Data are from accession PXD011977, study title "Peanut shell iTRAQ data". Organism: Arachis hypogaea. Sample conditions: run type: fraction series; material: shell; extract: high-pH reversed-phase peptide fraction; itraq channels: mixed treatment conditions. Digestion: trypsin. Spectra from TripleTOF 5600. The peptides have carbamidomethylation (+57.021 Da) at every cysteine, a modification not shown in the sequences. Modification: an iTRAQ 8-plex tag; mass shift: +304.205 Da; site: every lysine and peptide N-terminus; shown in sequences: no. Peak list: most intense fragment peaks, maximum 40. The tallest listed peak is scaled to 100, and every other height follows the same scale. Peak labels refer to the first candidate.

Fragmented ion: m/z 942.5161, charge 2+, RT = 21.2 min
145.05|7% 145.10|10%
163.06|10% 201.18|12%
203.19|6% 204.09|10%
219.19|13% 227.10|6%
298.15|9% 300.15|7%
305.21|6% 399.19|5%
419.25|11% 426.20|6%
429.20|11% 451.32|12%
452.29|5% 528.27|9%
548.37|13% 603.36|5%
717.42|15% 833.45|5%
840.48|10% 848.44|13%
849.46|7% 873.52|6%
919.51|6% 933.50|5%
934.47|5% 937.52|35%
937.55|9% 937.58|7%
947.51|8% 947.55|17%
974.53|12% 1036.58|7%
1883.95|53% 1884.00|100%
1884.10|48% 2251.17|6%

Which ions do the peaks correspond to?
451.32 y(1) +K, 840.48 y(4) +PYE, 937.52 y(5) +P, 1036.58 y(6) +V, 419.25 b(1) +N, 717.42 b(4) +IAN, 848.44 b(5) +M, 947.51 b(6) +V, 919.51 y(5)-18, 933.50 precursor-18(2+), 305.21 cleaved tag

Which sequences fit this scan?
NIANMVPPYEK (confidence 0.99)

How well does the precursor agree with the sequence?
Calc. m/z 942.5291, error -13.8 ppm.

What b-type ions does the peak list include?
b1, b4, b5 and b6.

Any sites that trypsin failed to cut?
The peptide contains none.